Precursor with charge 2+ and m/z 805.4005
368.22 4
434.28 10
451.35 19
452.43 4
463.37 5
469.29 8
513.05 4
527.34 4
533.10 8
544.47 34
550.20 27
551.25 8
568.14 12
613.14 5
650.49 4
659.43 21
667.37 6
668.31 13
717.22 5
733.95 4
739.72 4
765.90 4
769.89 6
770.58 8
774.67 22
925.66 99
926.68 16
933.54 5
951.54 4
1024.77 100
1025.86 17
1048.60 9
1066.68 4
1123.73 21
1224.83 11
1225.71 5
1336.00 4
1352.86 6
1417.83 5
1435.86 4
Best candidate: [Acetyl]-TNQTVVHEDNAAIR (likely, 70%); else other (unlikely, 30%)
Fragment annotation: y5 at 544.47, y6 at 659.43, y8 at 925.66, y8++ at 463.37, y9 at 1024.77, y9++ at 513.05, y10 at 1123.73, y11 at 1224.83, y11++ at 613.14, y12 at 1352.86, y13++ at 733.95, b8 at 951.54, b9 at 1066.68, b13 at 1435.86, y7-H2O at 770.58, b3-H2O at 368.22, b4-H2O at 469.29, b6-H2O at 667.37, b8-H2O at 933.54, b9-H2O at 1048.60, b13-H2O at 1417.83, y8 isotope at 926.68, y9 isotope at 1025.86, y11 isotope at 1225.71

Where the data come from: Source species: Bacillus subtilis subsp. subtilis str. 168. The study looks for new ribosome rescue factors in Bacillus subtilis and identifies YlmH as a ribosome-associated quality control factor. Proteomics of anti-FLAG pull-downs (YlmH-FLAG, other tagged proteins and an untagged control) confirmed that YlmH co-purifies with 50S ribosomal subunit proteins. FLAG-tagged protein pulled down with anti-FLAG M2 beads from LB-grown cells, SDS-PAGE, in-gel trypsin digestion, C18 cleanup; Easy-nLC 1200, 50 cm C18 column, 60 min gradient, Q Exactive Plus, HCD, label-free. The sample: strain: 168; material: cells; medium: LB; extract: anti-FLAG affinity pull-down, in-gel tryptic digest. Digest: trypsin. Spectra from Q Exactive Plus. Fragment m/z values are accurate only to about 0.5.